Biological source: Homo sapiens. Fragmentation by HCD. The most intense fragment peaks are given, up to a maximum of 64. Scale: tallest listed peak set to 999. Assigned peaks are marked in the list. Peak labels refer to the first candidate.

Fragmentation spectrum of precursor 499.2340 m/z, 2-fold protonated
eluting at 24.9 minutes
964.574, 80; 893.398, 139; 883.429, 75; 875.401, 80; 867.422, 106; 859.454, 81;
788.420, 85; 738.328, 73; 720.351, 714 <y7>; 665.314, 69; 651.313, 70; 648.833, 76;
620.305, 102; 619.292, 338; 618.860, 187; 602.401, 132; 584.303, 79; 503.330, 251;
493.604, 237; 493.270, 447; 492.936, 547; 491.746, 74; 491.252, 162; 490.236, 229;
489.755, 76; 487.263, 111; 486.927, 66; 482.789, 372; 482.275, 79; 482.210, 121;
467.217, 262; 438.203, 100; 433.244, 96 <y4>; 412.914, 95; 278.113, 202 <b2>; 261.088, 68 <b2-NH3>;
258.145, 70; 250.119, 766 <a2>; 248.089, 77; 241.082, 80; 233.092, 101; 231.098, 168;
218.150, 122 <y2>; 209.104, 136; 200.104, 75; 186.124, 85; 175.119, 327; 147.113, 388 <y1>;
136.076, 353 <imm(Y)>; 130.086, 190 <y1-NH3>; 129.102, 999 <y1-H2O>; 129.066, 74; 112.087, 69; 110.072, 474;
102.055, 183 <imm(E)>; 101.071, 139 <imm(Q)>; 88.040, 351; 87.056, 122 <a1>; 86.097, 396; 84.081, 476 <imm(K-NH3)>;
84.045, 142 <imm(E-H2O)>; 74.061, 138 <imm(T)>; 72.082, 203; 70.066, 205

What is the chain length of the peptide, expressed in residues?
9 residues in total.

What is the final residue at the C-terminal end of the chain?
It is lysine (K).

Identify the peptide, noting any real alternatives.
NYTGESQAK (99%)

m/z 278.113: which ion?
The peak at m/z 278.113 is b2: the first 2 residues (NY), charge 1+.